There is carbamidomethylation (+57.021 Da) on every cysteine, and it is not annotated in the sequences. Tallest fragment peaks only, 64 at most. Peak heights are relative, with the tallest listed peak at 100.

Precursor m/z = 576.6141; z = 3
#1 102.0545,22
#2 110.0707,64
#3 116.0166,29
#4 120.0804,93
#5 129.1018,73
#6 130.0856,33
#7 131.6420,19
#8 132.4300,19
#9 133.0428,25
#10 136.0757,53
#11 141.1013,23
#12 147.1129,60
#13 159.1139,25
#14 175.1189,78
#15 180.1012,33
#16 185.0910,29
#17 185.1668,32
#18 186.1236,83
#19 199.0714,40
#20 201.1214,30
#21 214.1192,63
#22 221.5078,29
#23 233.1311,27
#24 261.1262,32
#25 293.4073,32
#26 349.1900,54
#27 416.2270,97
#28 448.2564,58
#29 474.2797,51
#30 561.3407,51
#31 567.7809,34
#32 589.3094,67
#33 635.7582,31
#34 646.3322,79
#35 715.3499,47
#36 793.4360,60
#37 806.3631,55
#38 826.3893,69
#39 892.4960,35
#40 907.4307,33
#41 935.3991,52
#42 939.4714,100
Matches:
1. RFGLDGCETMIVAMK, probability 99%
Modified residues: only the fixed ones | Elemental formula: C73H122N20O22S3 | Error: +0.0 ppm | Share of listed intensity explained: 43% | Bond coverage: 9 of 14 | Precursor neutral mass: 1726.820 Da | Residues whose order the peaks leave open: R1-L4, T9-M10, A13-M14
Peak labels:
m/z 102.0545: imm. E
m/z 120.0804: imm. F
m/z 129.1018: y1-H2O
m/z 130.0856: y1-NH3
m/z 133.0428: imm. C(cam)
m/z 147.1129: y1
m/z 261.1262: y2-NH3
m/z 349.1900: y3
m/z 448.2564: y4
m/z 474.2797: b4
m/z 561.3407: y5
m/z 589.3094: b5
m/z 646.3322: b6
m/z 793.4360: y7
m/z 806.3631: b7
m/z 935.3991: b8

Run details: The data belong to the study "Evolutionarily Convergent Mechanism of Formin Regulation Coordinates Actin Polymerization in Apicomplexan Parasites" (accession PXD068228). This one is from Toxoplasma gondii ME49. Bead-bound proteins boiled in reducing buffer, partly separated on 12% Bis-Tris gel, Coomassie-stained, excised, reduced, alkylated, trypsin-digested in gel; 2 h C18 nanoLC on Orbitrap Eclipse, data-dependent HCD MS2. Sample details: strain: ME49; extract: in-gel tryptic digest. Protease: trypsin. Spectra were acquired on Orbitrap Eclipse.